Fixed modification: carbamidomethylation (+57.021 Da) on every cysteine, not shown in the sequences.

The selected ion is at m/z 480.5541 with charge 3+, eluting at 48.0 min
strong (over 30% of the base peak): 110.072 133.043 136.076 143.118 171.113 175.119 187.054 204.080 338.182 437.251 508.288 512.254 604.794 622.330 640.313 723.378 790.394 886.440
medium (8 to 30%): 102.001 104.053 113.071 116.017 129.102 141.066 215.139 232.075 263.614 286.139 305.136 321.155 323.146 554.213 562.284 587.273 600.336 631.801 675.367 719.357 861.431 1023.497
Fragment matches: 175.12 -> y1, 338.18 -> y2, 437.25 -> y3, 508.29 -> y4, 622.33 -> y5, 723.38 -> y6, 886.44 -> y7, 1023.50 -> y8, 512.25 -> y8^2+, 604.79 -> y10^2+, 640.31 -> y11^2+, 232.08 -> b2, 554.21 -> b5, 321.16 -> y2-17, 631.80 -> y11-17^2+, 133.04 -> a1, 204.08 -> a2, 143.12 -> int. AV-28, 171.11 -> int. AV, 323.15 -> int. GQH, 110.07 -> immonium H, 136.08 -> immonium Y
Ranking:
* CAGQHYTNAVYR (confidence 99%)
Monoisotopic mass: 1438.6412 Da; Matched intensity: 70%; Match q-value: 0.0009; Protein match: Uncharacterized protein (NEMVEDRAFT_v1g243529, A7S8B2); Location: 311-322; Taxon: Nematostella vectensis; Precursor neutral mass: 1438.640 Da; Termini: one end was not made by the enzyme

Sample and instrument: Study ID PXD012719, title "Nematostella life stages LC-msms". Organism: Nematostella vectensis. The proteins had been digested by trypsin. Spectra were acquired by HCD fragmentation; the instrument was Q Exactive.